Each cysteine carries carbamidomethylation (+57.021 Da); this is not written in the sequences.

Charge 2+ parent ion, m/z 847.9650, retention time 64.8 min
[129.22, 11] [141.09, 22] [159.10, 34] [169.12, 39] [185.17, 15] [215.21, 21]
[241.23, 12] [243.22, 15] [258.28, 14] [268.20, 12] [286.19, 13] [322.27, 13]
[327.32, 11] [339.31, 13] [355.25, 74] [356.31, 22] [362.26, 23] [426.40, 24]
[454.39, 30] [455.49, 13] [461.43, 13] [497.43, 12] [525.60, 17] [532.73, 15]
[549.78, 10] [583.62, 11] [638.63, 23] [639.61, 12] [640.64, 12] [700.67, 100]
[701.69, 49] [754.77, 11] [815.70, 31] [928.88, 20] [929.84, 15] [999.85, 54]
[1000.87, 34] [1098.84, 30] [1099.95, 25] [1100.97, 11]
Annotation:
ion	m/z
y3	362.26
y4	461.43
y5	532.73
y7	700.67
y8	815.70
y9	928.88
y10	999.85
y11	1098.84
b2	243.22
y1-H2O	129.22
b3-H2O	322.27
a2	215.21
W immonium	159.10
y7 13C	701.69
y9 13C	929.84
y10 13C	1000.87
y11 13C	1099.95
Best candidate: EIPAWVALDPAAVNTK - secure, 99%
Formula: C78H123N19O23
Precursor mass error: +6.8 ppm
Order not shown by the fragments: E1-I2, P3-W5, P10-A11, N14-K16

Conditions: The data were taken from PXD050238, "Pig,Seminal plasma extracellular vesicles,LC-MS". The material is from Sus scrofa domesticus. Proteomics of seminal plasma extracellular vesicles from boars with extremely high or low sperm motility, to find protein biomarkers related to sperm motility. Twelve boars were studied, six per motility group. Conditions of this sample: strain: Yorkshire; material: seminal plasma extracellular vesicles; extract: ultracentrifugation-isolated vesicles, urea lysis, FASP trypsin digest. Protein digestion was performed with trypsin. MS/MS on Orbitrap Fusion, fragmentation by HCD. The fragment scans are low resolution (about ±0.5 m/z).